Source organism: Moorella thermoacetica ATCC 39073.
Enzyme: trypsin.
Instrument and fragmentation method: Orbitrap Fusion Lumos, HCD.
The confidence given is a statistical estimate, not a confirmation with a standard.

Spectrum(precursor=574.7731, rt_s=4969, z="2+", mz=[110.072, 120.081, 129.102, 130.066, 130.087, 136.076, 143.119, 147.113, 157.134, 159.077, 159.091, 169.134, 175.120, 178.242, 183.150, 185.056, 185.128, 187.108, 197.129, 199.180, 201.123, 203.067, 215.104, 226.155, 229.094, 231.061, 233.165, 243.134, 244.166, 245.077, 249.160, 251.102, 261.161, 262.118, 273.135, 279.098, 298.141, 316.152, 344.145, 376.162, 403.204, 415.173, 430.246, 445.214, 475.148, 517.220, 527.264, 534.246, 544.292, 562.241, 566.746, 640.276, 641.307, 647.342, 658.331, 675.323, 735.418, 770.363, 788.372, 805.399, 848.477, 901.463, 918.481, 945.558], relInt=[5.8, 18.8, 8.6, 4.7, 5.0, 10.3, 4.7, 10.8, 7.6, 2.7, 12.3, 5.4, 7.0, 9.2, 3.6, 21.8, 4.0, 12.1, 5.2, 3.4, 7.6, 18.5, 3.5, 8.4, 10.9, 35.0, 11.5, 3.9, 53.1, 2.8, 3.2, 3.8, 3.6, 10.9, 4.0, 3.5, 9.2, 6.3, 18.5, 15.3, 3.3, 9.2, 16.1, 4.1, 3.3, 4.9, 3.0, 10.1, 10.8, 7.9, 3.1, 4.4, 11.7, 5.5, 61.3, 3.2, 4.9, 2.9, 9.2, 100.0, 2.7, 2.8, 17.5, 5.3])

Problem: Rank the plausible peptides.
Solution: DDLFNNWPK (prob. 99%)

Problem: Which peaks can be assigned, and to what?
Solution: 147.113 (y1 +K), 244.166 (y2 +P), 430.246 (y3 +W), 544.292 (y4 +N), 658.331 (y5 +N), 805.399 (y6 +F), 403.204 (y6 2+), 918.481 (y7 +L), 231.061 (b2 +DD), 344.145 (b3 +L), 129.102 (y1-H2O), 130.087 (y1-NH3), 226.155 (y2-H2O), 527.264 (y4-NH3), 641.307 (y5-NH3), 788.372 (y6-NH3), 901.463 (y7-NH3), 203.067 (a2), 316.152 (a3), 229.094 (internal NN), 233.165 (internal LF-CO), 261.161 (internal LF), 262.118 (internal FN), 376.162 (internal FNN), 415.173 (internal NNW), 562.241 (internal FNNW), 120.081 (imm. F), 159.091 (imm. W)

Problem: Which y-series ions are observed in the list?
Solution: y1, y2, y3, y4, y5, y6 and y7.

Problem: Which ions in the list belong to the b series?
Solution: b2 and b3.

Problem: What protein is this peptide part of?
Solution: Oxidoreductase FAD/NAD(P)-binding protein (Moth_0816, Q2RKA6), residues 158 to 166 (shared; other genes: 1).